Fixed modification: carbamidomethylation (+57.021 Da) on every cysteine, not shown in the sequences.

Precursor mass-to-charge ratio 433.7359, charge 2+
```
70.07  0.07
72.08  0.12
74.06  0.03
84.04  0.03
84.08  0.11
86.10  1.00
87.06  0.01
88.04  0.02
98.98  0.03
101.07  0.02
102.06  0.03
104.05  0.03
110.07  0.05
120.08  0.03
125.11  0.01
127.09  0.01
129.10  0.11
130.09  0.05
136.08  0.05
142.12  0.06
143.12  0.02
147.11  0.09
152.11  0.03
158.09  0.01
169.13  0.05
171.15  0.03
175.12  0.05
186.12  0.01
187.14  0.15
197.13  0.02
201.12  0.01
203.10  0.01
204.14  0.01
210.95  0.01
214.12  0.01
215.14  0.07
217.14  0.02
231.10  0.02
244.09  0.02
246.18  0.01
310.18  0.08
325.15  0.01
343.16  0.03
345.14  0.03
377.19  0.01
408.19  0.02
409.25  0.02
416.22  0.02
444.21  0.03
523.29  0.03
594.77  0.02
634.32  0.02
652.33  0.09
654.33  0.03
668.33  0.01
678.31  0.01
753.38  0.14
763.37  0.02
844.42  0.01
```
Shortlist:
* LTENVYK	almost certain, 99%
Modifications: none
Elemental formula: C39H63N9O13
Cleavages seen: 6 of 6
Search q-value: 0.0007
Observed mass: 865.457 Da
Peak labels: 72.08: imm V; 74.06: imm T; 84.04: imm E-H2O; 84.08: imm K-NH3; 86.10: imm L/I; 87.06: imm N; 102.06: imm E; 129.10: y1-H2O; 130.09: y1-NH3; 136.08: imm Y; 147.11: y1; 186.12: int(NV-CO); 187.14: a2; 197.13: b2-H2O; 203.10: int(TE-CO); 214.12: int(NV); 215.14: b2; 231.10: int(TE); 244.09: int(EN); 310.18: y2; 325.15: int(ENV-H2O); 343.16: int(ENV); 345.14: int(TEN); 377.19: y6^2; 409.25: y3; 444.21: int(TENV); 523.29: y4; 634.32: y5-H2O; 652.33: y5; 753.38: y6

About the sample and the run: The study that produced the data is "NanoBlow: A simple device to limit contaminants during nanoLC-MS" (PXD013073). Taxonomy: Mus musculus. The sample: material: brain tryptic digest; dose: 100 ng peptide injected. The peptides result from digestion with trypsin. The mass spectrometer used was Q Exactive, with HCD as the fragmentation method.